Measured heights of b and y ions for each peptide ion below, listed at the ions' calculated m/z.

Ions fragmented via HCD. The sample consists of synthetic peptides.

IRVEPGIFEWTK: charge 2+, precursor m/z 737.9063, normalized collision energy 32
147.11,34 "y1"
248.16,63 "y2"
270.19,8 "b2"
326.69,1 "b6++"
369.26,2 "b3"
383.23,6 "b7++"
434.24,37 "y3"
456.77,8 "b8++"
489.26,1 "y8++"
498.30,39 "b4"
521.29,8 "b9++"
563.28,11 "y4"
614.33,6 "b10++"
652.38,14 "b6"
664.85,9 "b11++"
681.36,2 "y11++"
710.35,12 "y5"
765.46,52 "b7"
823.43,1 "y6"
880.46,1 "y7"
912.53,26 "b8"
977.51,18 "y8"
1041.57,100 "b9"
1106.55,2 "y9"
1205.62,5 "y10"
1227.65,23 "b10"
1328.70,12 "b11"

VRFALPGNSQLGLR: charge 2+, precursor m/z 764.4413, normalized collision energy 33
175.12,34 "y1"
256.18,21 "b2"
288.20,2 "y2"
345.22,5 "y3"
403.25,3 "b3"
428.25,3 "b8++"
458.31,2 "y4"
471.26,15 "y9++"
471.76,7 "b9++"
474.28,9 "b4"
527.80,3 "y10++"
535.79,2 "b10++"
586.37,2 "y5"
587.37,39 "b5"
620.84,5 "b12++"
673.40,4 "y6"
677.39,1 "b13++"
714.91,6 "y13++"
741.44,3 "b7"
787.44,4 "y7"
844.46,8 "y8"
855.48,6 "b8"
941.52,100 "y9"
942.52,53 "b9"
1054.60,15 "y10"
1070.57,12 "b10"
1125.64,16 "y11"
1183.66,8 "b11"
1240.68,6 "b12"
1272.71,35 "y12"
1353.76,9 "b13"

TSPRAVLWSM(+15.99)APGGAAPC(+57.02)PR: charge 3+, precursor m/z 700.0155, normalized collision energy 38
175.12,33 "y1"
189.09,7 "b2"
272.17,13 "y2"
286.14,7 "b3"
441.72,9 "y9++"
442.24,2 "b4"
499.77,3 "b9++"
529.26,36 "y4"
600.29,20 "y5"
612.35,13 "b6"
671.33,10 "y6"
725.43,20 "b7"
728.35,20 "y7"
785.37,59 "y8"
882.43,100 "y9"
911.51,12 "b8"
953.46,16 "y10"
998.54,12 "b9"
1145.58,3 "b10"

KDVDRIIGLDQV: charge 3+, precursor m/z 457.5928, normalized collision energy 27
118.09,31 "y1"
244.13,4 "b2"
246.14,1 "y2"
307.67,2 "b5++"
364.21,4 "b6++"
420.75,15 "b7++"
449.26,27 "b8++"
458.22,1 "b4"
505.80,35 "b9++"
563.32,100 "b10++"
564.32,12 "y10++"
614.33,3 "b5"
627.35,25 "b11++"
727.41,5 "b6"
840.49,7 "b7"
897.52,7 "b8"
1010.60,4 "b9"
1125.63,12 "b10"
1127.64,1 "y10"

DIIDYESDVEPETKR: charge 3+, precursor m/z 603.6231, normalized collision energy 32
175.12,15 "y1"
229.12,91 "b2"
303.21,4 "y2"
315.68,12 "y5++"
342.20,6 "b3"
404.26,9 "y3"
429.74,3 "y7++"
457.23,3 "b4"
487.25,4 "y8++"
530.77,28 "y9++"
533.30,4 "y4"
595.29,25 "y10++"
630.36,100 "y5"
676.82,52 "y11++"
734.33,76 "y12++"
759.40,47 "y6"
790.88,71 "y13++"
858.47,29 "y7"
951.39,2 "b8"
973.49,24 "y8"
1060.53,57 "y9"
1189.57,21 "y10"
1352.63,4 "y11"
1467.66,3 "y12"

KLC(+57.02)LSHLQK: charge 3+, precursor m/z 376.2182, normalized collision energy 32
147.11,100 "y1"
242.19,8 "b2"
263.16,31 "y4++"
275.17,31 "y2"
306.68,7 "y5++"
370.20,24 "b6++"
388.26,62 "y3"
402.22,20 "b3"
443.23,41 "y7++"
499.78,8 "y8++"
515.30,9 "b4"
525.31,38 "y4"
602.33,15 "b5"
612.35,70 "y5"
725.43,50 "y6"
885.46,47 "y7"

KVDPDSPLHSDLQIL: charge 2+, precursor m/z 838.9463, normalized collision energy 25
132.10,2 "y1"
228.17,3 "b2"
245.19,6 "y2"
343.20,32 "b3"
373.24,3 "y3"
486.33,2 "y4"
555.28,7 "b5"
596.29,7 "b11++"
642.31,5 "b6"
652.83,12 "b12++"
688.39,3 "y6"
716.86,100 "b13++"
773.40,93 "b14++"
825.45,4 "y7"
852.45,4 "b8"
989.51,7 "b9"
1035.58,4 "y9"
1076.54,2 "b10"
1122.62,5 "y10"
1191.56,3 "b11"
1304.65,4 "b12"
1334.70,12 "y12"
1449.72,1 "y13"

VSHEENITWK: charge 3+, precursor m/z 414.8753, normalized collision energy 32
147.11,87 "y1"
217.62,6 "y3++"
291.63,6 "b5++"
324.17,25 "b3"
333.19,76 "y2"
434.24,100 "y3"
453.21,20 "b4"
528.76,17 "y8++"
547.32,16 "y4"
572.28,34 "y9++"
582.25,26 "b5"
696.29,62 "b6"
919.45,14 "y7"

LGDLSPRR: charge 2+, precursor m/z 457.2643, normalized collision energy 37
171.11,16 "b2"
175.12,54 "y1"
258.16,14 "y4++"
286.14,46 "b3"
314.70,100 "y5++"
331.22,1 "y2"
372.21,11 "y6++"
399.22,1 "b4"
400.72,22 "y7++"
428.27,18 "y3"
486.26,2 "b5"
515.30,14 "y4"
628.39,11 "y5"
739.41,5 "b7"
743.42,4 "y6"
800.44,13 "y7"

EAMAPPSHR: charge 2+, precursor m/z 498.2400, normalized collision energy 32
175.12,8 "y1"
201.09,26 "b2"
297.16,22 "y5++"
332.13,12 "b3"
496.26,20 "y4"
593.32,100 "y5"
664.35,23 "y6"
795.39,9 "y7"